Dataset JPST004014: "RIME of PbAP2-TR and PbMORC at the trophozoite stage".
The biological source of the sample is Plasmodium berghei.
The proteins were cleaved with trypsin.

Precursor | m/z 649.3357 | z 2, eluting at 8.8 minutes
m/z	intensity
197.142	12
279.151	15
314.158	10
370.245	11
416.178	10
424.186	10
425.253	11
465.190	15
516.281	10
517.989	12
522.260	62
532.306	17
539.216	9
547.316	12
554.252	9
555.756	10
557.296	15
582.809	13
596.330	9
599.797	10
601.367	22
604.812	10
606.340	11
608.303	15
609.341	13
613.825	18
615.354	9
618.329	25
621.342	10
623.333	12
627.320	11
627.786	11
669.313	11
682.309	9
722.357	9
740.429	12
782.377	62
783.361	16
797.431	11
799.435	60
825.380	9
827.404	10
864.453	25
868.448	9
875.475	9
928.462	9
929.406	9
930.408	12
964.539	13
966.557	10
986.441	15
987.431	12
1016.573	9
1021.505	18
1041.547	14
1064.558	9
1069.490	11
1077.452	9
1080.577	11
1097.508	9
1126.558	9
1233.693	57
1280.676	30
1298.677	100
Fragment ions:
ion	m/z
y4	522.260
y6	782.377
y7	929.406
y8	986.441
y10^2	599.797
b5	516.281
y9-64	1021.505
Best match: VLVGM(+15.99)PYPYDK
Estimated probability: 0.99
Mods: oxidation on M5
Share of listed intensity explained: 18%
Cleavages seen: 5 of 10
Protein match: 60S ribosomal protein L13, putative (PBK173_000315500, A0A113S745)
Species: Plasmodium berghei
Order taken from the database: L2-V3, P6-Y7, P8-K11